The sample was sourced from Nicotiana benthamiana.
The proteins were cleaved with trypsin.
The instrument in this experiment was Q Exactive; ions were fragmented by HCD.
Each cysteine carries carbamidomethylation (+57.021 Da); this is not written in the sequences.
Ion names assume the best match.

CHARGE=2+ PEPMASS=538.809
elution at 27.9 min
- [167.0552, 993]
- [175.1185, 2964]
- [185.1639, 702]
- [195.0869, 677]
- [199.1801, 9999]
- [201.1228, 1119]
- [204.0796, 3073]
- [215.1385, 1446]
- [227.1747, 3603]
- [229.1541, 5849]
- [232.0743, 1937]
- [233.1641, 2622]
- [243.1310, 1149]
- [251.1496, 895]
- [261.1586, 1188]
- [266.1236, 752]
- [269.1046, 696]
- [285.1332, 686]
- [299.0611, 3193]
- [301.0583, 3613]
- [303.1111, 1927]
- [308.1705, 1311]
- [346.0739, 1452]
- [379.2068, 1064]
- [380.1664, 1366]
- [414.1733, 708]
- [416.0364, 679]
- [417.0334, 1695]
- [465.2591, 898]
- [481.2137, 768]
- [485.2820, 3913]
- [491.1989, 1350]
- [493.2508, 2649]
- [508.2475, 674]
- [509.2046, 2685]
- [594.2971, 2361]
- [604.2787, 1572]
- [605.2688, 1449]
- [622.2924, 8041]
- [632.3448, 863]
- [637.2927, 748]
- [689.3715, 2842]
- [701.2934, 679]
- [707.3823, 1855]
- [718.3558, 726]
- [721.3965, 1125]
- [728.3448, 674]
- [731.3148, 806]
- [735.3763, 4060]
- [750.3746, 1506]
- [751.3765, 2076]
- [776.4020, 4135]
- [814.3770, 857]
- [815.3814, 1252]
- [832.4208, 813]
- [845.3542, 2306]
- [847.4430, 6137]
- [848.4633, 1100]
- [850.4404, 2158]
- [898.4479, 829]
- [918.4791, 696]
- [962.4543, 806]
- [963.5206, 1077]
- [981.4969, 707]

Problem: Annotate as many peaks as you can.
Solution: 229.15 = y(2); 721.40 = y(7); 850.44 = y(8); 963.52 = y(9); 227.17 = b(2); 735.38 = b(7); 848.46 = b(8); 832.42 = y(8)-H2O; 718.36 = b(7)-NH3; 199.18 = a(2); 707.38 = a(7); 266.12 = int. AGH; 308.17 = int. GHL; 379.21 = int. AGHL; 380.17 = int. NAGH

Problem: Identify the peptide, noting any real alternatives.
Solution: ILENAGHLPL
P(correct): 0.99
Runners-up: none

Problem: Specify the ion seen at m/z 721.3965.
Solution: Peak at m/z 721.3965, assigned y(7): the last 7 residues (NAGHLPL), charge 1+.

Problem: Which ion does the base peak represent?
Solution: The ion at m/z 199.1801 is a(2), corresponding to the first 2 residues (IL), charge 1+, minus CO.